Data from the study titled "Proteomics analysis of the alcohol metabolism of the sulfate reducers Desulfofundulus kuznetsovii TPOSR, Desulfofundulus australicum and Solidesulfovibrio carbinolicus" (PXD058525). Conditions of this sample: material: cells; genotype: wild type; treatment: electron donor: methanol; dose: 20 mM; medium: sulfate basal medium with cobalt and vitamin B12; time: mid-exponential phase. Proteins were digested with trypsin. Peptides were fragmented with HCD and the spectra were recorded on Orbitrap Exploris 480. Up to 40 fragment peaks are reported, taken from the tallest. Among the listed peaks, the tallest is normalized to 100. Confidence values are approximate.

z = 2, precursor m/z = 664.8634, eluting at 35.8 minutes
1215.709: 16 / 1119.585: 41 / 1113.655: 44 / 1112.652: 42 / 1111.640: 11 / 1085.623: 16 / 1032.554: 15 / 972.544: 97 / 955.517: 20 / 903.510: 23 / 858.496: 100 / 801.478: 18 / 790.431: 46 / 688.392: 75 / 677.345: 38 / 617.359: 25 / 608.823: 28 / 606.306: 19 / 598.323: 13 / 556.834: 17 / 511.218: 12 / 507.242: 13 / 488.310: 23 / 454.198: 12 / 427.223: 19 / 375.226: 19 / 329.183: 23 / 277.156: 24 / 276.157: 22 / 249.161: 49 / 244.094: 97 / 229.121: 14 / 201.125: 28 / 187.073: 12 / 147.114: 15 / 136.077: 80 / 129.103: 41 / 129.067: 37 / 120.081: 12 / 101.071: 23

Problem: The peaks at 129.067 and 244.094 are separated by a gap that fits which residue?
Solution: Measured gap 115.027 versus residue mass 115.027: a match to aspartate (D).

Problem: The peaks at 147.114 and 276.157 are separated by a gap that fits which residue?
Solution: With a residue mass of 129.043, glutamate (E) matches the gap of 129.043.

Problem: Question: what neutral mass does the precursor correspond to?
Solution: Take the m/z, subtract 1.00728, multiply what remains by 2, and you get 1327.712 Da.

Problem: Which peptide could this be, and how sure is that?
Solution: GADLNGLAELVEK
Chance of being right: 99%

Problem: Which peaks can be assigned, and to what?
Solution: a2 at 101.071 | b2 at 129.067 | y1-H2O at 129.103 | y1 at 147.114 | internal-AD at 187.073 | internal-DL-CO at 201.125 | internal-DL at 229.121 | b3 at 244.094 | y2 at 276.157 | y3 at 375.226 | b5-NH3 at 454.198 | y4 at 488.310 | b6-NH3 at 511.218 | y5 at 617.359 | y6 at 688.392 | y7 at 801.478 | y8 at 858.496 | y9-NH3 at 955.517 | y9 at 972.544 | y10 at 1085.623
Probable second peptide in the scan: LPSEILAVMSNR, 2+, precursor 665.37. Ions: b4 at 427.223 | y4 at 507.242 | y5 at 606.306 | y6 at 677.345 | y7 at 790.431 | y8 at 903.510 | y9 at 1032.554 | y10 at 1119.585